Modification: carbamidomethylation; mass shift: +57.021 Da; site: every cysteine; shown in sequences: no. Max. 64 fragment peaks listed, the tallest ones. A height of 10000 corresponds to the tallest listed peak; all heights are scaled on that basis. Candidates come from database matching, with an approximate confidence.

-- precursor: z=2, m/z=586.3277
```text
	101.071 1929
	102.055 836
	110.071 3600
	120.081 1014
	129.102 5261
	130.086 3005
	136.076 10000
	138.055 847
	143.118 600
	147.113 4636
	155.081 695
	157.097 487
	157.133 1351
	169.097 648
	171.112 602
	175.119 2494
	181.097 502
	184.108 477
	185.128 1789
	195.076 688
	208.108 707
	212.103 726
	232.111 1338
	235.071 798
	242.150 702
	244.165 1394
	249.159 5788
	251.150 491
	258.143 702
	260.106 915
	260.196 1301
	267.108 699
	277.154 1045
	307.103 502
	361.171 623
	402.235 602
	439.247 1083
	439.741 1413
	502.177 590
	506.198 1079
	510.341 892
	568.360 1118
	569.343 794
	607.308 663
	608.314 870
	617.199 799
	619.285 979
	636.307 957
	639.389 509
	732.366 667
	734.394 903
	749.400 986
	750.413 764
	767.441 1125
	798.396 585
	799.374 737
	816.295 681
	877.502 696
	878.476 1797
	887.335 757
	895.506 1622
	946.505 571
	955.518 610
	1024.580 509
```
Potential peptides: {"YLQQEHIIK": 0.99}
Calculated monoisotopic mass: 1170.6397 Da; Precursor mass error: +1.0 ppm; Matched intensity: 58%; Cleavages seen: 7 of 8; From protein: Coiled-coil domain-containing protein 186 (CCDC186, Q7Z3E2); Position in protein: 202-210; Taxon: Homo sapiens; Observed mass: 1170.641 Da
Fragment assignments:
147.11 → y1
260.20 → y2
510.34 → y4
639.39 → y5
767.44 → y6
895.51 → y7
277.15 → b2
799.37 → b6
129.10 → y1-H2O
130.09 → y1-NH3
750.41 → y6-NH3
878.48 → y7-NH3
439.25 → y7-H2O^2
439.74 → y7-NH3^2
249.16 → a2
242.15 → internal LQ
251.15 → internal HI
267.11 → internal EH
101.07 → Imm-Q
102.06 → Imm-E
110.07 → Imm-H
136.08 → Imm-Y

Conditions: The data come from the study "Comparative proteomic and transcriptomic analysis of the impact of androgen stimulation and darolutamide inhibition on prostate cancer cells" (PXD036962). This sample is of Homo sapiens origin. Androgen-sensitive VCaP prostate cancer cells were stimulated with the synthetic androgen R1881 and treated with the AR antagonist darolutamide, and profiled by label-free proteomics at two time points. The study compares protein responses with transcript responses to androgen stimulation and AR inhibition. Sample details: strain: VCaP; material: prostate cancer cell line. The peptides result from digestion with trypsin. Instrument and fragmentation method: Q Exactive Plus, HCD.